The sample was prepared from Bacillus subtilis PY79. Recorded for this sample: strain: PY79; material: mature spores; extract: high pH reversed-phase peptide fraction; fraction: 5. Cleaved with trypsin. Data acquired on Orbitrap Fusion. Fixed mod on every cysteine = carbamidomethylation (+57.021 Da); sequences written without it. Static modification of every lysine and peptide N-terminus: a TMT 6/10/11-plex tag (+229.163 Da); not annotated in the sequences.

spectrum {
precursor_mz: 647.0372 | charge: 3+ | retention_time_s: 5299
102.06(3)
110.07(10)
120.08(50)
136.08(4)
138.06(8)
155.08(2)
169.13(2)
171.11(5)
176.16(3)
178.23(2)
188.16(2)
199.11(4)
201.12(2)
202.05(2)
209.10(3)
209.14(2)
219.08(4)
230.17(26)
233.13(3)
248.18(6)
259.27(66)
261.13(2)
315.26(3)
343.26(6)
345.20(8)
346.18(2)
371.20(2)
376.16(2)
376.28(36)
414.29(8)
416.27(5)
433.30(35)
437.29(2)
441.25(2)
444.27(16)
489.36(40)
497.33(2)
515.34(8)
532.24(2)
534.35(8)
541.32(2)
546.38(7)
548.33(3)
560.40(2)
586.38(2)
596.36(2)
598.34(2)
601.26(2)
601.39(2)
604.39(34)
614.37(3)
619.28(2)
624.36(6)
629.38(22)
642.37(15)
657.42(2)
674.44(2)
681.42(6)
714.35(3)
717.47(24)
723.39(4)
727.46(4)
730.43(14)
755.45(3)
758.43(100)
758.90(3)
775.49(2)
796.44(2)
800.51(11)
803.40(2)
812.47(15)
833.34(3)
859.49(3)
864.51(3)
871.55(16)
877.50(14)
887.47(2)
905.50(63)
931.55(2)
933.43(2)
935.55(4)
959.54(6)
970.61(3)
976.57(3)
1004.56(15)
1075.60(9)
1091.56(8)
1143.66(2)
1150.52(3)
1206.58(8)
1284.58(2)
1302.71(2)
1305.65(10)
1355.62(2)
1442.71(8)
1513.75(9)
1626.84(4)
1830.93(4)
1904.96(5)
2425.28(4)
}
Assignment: LATNEFVAM[Oxidation]LDLK (prob. 99%)
Modifications: oxidation on M9
Calculated monoisotopic mass: 1938.0902 Da
Explained intensity: 58%
From protein: Purine nucleoside transport protein NupG (nupG, P42312)
Residues whose order the peaks leave open: none
Explained peaks: imm E = 102.06, imm F = 120.08, VA internal = 171.11, AM[Oxidation] internal = 219.08, whole tag = 230.17, M[Oxidation]L-CO internal = 233.13, M[Oxidation]L internal = 261.13, a_1 = 315.26, b_1 = 343.26, M[Oxidation]LD internal = 376.16, y_1 = 376.28, b_2 = 414.29, y_2 = 489.36, b_3-H2O = 497.33, b_3 = 515.34, y_3-H2O = 586.38, a_4 = 601.39, y_3 = 604.39, b_4 = 629.38, y_4 = 717.47, a_5 = 730.43, b_5 = 758.43, y_5-CH4SO = 800.51, y_5 = 864.51, y_6-CH4SO = 871.55, a_6 = 877.50, b_6 = 905.50, y_6 = 935.55, y_7-CH4SO = 970.61, a_7 = 976.57, b_7 = 1004.56, b_8 = 1075.60